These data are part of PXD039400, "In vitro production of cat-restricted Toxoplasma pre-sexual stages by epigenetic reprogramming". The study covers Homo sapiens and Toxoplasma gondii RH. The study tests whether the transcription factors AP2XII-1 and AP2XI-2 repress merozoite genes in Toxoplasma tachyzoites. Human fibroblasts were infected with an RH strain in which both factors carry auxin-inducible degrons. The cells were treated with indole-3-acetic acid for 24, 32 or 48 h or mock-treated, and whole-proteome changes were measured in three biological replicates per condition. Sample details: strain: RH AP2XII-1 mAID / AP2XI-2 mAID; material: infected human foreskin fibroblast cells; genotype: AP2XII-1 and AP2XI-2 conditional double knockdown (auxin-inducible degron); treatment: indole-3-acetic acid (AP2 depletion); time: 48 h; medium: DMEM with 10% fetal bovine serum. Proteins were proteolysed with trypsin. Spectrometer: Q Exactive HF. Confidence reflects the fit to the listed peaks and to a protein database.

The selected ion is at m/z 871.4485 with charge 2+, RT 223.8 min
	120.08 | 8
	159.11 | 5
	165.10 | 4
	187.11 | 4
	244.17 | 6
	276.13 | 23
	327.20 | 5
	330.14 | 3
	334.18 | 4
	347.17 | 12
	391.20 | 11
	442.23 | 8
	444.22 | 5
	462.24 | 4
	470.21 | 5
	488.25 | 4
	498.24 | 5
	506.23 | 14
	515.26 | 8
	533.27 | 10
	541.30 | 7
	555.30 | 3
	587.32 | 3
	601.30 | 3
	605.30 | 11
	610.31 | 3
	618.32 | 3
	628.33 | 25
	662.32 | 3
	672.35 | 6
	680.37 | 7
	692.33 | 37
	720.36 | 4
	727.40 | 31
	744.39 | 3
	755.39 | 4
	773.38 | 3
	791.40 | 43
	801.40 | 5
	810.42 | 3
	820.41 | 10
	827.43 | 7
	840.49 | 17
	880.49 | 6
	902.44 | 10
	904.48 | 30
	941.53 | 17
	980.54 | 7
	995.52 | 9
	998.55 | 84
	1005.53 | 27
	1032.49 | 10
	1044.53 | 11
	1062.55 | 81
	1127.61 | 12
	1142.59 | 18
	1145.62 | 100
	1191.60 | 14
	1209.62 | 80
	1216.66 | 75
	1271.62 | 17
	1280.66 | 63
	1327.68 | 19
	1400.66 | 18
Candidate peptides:
* SVFQAFGTIVSVDM(+15.99)PK (99%)
Elemental formula: C79H124N18O24S
Explained intensity: 79%
Bonds covered: 13 of 15
Source protein: RNA recognition motif-containing protein (BN1205_046590, B9PUI6)
Protein's organism: Toxoplasma gondii
Measured neutral mass: 1740.882 Da
Residues the ladder does not order: S1-V2, P15-K16
Fragment annotation: 120.08 = imm. F | 159.11 = a2 | 187.11 = b2 | 244.17 = y2 | 276.13 = FQ internal | 327.20 = y3-64 | 334.18 = b3 | 347.17 = FQA internal | 391.20 = y3 | 442.23 = y4-64 | 444.22 = b4-18 | 462.24 = b4 | 506.23 = y4 | 515.26 = b5-18 | 533.27 = b5 | 541.30 = y5-64 | 605.30 = y5 | 628.33 = y6-64 | 692.33 = y6 | 727.40 = y7-64 | 773.38 = y7-18 | 791.40 = y7 | 840.49 = y8-64 | 904.48 = y8 | 941.53 = y9-64 | 998.55 = y10-64 | 1005.53 = y9 | 1044.53 = y10-18 | 1062.55 = y10 | 1145.62 = y11-64 | 1209.62 = y11 | 1216.66 = y12-64 | 1280.66 = y12